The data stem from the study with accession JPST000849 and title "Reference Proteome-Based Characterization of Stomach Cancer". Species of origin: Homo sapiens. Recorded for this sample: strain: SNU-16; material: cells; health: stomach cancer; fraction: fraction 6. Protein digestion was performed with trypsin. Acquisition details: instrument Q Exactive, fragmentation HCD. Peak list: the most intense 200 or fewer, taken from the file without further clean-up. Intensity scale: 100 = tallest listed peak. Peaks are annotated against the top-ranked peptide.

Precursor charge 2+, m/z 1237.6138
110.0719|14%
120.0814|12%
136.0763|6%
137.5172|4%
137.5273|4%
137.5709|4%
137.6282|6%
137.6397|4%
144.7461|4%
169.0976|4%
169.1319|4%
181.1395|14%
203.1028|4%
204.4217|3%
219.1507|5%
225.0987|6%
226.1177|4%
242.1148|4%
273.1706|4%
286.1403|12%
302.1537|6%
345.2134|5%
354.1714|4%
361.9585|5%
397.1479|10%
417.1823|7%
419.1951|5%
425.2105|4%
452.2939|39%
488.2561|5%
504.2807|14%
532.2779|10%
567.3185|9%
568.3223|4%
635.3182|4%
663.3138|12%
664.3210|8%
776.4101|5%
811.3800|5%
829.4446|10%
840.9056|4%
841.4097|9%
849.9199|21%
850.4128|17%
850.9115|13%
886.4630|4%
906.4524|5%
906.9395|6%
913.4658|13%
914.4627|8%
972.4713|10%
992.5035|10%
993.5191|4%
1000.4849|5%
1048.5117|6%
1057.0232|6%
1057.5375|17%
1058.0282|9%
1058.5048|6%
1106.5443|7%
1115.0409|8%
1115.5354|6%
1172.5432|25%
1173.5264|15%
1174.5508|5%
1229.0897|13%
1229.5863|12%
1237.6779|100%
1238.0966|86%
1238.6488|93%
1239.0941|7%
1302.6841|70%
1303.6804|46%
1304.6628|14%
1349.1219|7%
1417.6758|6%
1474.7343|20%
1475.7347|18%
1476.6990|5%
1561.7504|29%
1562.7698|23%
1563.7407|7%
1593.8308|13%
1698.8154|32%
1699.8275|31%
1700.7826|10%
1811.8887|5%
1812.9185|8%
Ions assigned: 181.1395 y1, 452.2939 y4, 567.3185 y5, 829.4446 y7, 992.5035 y8, 1106.5443 y9, 1302.6841 y11, 1417.6758 y12, 1474.7343 y13, 1561.7504 y14, 1698.8154 y15, 849.9199 y15++, 1811.8887 y16, 906.4524 y16++, 1057.0232 y19++, 419.1951 b4, 532.2779 b5, 663.3138 b6, 776.4101 b7, 913.4658 b8, 1000.4849 b9, 1172.5432 b11, 840.9056 y15-H2O++, 841.4097 y15-NH3++, 1048.5117 y19-NH3++, 219.1507 a2, 504.2807 a5, 635.3182 a6, 1229.0897 p-NH3++, 225.0987 internal-HS, 286.1403 internal-DGL, 302.1537 internal-GLM, 397.1479 internal-HSGD, 417.1823 internal-DGLM, 110.0719 immonium H, 120.0814 immonium F, 136.0763 immonium Y, 568.3223 y5 iso1, 664.3210 b6 iso1, 914.4627 b8 iso1, 1229.5863 p-NH3++ iso1, 1303.6804 y11 iso1, 1475.7347 y13 iso1, 1699.8275 y15 iso1
ID: FVDGLMIHSGDPVNYYVDTAVR(+6.02), 0.99
Calculated mass: 2473.2043 Da | Explained intensity: 52% | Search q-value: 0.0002 | Neutral mass: 2473.213 Da